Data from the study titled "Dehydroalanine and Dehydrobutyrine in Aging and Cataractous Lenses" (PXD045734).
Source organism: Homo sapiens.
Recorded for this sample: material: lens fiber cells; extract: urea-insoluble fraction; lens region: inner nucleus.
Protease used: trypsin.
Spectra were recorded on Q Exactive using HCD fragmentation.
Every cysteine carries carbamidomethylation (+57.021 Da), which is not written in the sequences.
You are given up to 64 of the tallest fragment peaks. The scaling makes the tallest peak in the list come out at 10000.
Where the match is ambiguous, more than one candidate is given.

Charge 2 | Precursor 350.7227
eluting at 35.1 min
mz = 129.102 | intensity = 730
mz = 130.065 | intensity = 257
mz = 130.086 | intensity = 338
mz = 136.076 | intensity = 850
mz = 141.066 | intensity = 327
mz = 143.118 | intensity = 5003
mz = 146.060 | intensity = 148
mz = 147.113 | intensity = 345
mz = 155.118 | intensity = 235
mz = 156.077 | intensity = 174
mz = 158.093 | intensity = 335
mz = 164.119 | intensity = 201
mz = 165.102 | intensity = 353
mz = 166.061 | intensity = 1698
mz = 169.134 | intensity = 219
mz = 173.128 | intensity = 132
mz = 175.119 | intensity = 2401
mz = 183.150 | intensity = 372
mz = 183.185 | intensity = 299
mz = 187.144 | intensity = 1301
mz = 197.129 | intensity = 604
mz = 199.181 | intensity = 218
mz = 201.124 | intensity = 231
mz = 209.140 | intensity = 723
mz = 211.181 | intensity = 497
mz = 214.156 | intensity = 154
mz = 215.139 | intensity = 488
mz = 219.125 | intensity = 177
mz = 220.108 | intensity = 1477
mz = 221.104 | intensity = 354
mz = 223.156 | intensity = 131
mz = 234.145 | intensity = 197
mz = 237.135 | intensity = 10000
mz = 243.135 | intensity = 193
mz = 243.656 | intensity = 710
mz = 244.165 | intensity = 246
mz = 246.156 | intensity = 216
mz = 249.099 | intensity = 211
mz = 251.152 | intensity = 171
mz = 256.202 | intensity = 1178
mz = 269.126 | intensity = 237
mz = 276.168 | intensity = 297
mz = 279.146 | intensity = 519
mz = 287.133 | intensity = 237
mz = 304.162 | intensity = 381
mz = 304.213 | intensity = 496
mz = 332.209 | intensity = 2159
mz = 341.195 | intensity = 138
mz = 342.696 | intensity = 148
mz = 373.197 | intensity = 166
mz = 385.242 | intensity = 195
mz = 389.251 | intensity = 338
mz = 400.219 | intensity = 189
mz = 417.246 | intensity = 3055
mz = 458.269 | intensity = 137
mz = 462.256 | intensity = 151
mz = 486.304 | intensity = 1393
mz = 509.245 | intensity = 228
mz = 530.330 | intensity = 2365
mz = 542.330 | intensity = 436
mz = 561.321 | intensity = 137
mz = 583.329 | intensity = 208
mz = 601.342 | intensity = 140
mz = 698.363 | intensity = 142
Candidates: unidentified
Measured neutral mass: 699.431 Da